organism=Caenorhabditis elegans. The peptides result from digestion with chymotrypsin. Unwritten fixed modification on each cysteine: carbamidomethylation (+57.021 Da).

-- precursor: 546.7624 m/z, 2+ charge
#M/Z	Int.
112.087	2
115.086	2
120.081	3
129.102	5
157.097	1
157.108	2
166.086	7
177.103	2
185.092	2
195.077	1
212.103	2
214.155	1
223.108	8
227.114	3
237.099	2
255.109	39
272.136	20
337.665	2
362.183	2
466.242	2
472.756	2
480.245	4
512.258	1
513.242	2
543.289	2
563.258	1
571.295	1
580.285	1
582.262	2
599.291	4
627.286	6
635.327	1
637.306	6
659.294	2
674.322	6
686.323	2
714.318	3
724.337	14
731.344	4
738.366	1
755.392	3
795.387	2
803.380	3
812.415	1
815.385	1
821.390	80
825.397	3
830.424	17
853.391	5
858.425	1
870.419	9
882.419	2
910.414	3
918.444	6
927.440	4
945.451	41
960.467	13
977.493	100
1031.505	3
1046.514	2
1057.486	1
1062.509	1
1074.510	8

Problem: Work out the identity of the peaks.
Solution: 166.09 -> y1, 223.11 -> y2, 466.24 -> y4, 580.29 -> y5, 637.31 -> y6, 724.34 -> y7, 821.39 -> y8, 977.49 -> y9, 272.14 -> b2, 513.24 -> b5, 627.29 -> b6, 714.32 -> b7, 870.42 -> b8, 927.44 -> b9, 362.18 -> y3-NH3, 563.26 -> y5-NH3, 803.38 -> y8-H2O, 960.47 -> y9-NH3, 480.25 -> y9-H2O²⁺, 255.11 -> b2-NH3, 853.39 -> b8-NH3, 910.41 -> b9-NH3, 599.29 -> a6, 686.32 -> a7, 157.10 -> int. PS-CO, 185.09 -> int. PS, 112.09 -> Imm-R-NH3, 120.08 -> Imm-F

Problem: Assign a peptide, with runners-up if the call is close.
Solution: DRPSGNSRGF
ID confidence: 0.99

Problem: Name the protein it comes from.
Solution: RRM domain-containing protein (rsp-8, Q9XTZ2), residues 110 to 119.